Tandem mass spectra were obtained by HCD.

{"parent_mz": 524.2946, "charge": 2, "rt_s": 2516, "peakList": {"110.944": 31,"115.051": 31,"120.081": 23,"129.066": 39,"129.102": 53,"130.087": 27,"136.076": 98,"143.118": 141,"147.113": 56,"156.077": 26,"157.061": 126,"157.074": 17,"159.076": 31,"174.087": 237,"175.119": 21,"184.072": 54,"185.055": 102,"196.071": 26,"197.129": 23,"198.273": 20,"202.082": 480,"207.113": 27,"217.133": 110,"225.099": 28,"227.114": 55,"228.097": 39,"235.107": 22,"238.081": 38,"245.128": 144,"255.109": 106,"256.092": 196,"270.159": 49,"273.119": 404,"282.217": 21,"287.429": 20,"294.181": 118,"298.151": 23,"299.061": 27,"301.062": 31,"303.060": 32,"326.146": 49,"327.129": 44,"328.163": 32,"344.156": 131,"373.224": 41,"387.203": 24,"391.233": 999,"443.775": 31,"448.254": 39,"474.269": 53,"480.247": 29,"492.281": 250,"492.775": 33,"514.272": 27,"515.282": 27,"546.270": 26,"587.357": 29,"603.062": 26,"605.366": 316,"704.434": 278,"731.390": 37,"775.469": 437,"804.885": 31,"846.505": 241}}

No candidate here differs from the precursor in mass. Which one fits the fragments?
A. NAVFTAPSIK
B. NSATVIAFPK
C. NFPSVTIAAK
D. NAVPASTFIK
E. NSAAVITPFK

It's E: NSAAVITPFK.

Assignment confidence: 0.99
Peaks accounted for:
immonium F: 120.081
y1-H2O+: 129.102
y1-NH3+: 130.087
y1+: 147.113
internal-SA: 159.076
a2+: 174.087
b2-H2O+: 184.072
b2-NH3+: 185.055
b2+: 202.082
internal-PF-CO: 217.133
internal-PF: 245.128
b3-H2O+: 255.109
b3-NH3+: 256.092
b3+: 273.119
y2+: 294.181
b4-H2O+: 326.146
b4-NH3+: 327.129
b4+: 344.156
y3-H2O+: 373.224
y3+: 391.233
y4-H2O+: 474.269
y4+: 492.281
y5-H2O+: 587.357
y5+: 605.366
y6+: 704.434
y7+: 775.469
y8+: 846.505